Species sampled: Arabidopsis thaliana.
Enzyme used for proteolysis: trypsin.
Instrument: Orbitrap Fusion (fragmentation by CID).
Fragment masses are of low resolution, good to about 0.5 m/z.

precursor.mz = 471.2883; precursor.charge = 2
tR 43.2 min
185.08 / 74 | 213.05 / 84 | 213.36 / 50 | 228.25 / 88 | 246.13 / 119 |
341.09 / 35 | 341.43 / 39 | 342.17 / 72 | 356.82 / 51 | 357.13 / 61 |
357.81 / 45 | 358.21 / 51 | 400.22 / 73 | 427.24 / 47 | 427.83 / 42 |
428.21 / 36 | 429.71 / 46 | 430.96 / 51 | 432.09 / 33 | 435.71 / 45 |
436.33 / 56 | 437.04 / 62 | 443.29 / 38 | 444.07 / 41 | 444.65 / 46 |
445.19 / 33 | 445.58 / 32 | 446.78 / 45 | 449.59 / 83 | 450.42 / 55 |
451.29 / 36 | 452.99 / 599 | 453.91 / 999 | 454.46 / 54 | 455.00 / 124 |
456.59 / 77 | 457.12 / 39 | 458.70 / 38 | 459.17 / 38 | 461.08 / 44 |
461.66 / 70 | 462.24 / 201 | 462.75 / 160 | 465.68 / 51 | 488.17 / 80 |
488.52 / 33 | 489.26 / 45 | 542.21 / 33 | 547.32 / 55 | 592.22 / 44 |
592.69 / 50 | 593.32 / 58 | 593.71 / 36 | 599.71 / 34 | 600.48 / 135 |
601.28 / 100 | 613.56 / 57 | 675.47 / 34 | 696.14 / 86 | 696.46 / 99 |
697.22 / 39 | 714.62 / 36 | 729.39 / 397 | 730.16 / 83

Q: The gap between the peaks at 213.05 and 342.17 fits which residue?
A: The spacing of 129.12 matches glutamate (E), whose residue mass is 129.04.

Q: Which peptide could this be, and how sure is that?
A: VLESIPGVK - very likely, 95%

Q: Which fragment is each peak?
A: 729.39 is y7; 462.24 is p-H2O++; 600.48 is y6; 246.13 is y2; 696.46 is b7; 228.25 is y2-H2O; 213.05 is b2; 185.08 is a2; 400.22 is y4; 342.17 is b3; 542.21 is b5